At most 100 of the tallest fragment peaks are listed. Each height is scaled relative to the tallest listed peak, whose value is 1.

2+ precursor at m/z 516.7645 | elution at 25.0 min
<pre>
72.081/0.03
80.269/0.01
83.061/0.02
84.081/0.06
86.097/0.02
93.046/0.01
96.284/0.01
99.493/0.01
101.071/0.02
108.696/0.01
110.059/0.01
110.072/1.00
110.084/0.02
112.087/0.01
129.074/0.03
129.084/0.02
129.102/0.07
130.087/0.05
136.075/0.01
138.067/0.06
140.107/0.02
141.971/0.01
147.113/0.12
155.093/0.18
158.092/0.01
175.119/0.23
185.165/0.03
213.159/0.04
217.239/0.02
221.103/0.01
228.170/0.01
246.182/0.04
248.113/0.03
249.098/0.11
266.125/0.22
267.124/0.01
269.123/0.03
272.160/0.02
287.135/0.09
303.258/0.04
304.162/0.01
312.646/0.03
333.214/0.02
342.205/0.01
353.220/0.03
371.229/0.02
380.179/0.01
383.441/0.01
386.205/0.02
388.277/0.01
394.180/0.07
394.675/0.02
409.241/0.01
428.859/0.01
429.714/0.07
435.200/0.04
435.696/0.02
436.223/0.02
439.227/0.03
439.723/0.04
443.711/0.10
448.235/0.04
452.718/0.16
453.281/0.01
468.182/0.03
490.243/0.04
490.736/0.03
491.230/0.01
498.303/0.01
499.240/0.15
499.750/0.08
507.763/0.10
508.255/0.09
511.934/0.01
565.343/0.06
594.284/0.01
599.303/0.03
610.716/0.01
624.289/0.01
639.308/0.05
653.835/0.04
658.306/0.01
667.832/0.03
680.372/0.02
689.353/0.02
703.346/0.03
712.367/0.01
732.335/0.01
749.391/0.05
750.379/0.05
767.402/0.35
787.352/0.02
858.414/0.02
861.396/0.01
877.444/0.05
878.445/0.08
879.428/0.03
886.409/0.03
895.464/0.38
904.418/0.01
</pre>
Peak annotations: 147.113 -> y1 | 246.182 -> y2 | 409.241 -> y3 | 565.343 -> y4 | 680.372 -> y5 | 767.402 -> y6 | 895.464 -> y7 | 448.235 -> y7(2+) | 266.125 -> b2 | 468.182 -> b4 | 624.289 -> b5 | 312.646 -> b5(2+) | 787.352 -> b6 | 394.180 -> b6(2+) | 886.409 -> b7 | 443.711 -> b7(2+) | 129.102 -> y1-H2O | 130.087 -> y1-NH3 | 228.170 -> y2-H2O | 749.391 -> y6-H2O | 750.379 -> y6-NH3 | 877.444 -> y7-H2O | 878.445 -> y7-NH3 | 439.227 -> y7-H2O(2+) | 439.723 -> y7-NH3(2+) | 248.113 -> b2-H2O | 249.098 -> b2-NH3 | 435.200 -> b7-NH3(2+) | 507.763 -> precursor-H2O(2+) | 508.255 -> precursor-NH3(2+) | 72.081 -> imm. V | 84.081 -> imm. K-NH3 | 101.071 -> imm. Q | 110.072 -> imm. H | 112.087 -> imm. R-NH3 | 136.075 -> imm. Y
Rank 1: HQSDRYVK
Probability: 99%
Modifications: none | Organism: Homo sapiens

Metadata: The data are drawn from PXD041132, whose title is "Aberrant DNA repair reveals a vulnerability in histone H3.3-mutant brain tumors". Species: Homo sapiens. The sample: strain: U2OS; material: cells (histone gel bands from total extract). The digest was prepared with trypsin. The fragmentation method was HCD, and the measurements were made on Q Exactive HF.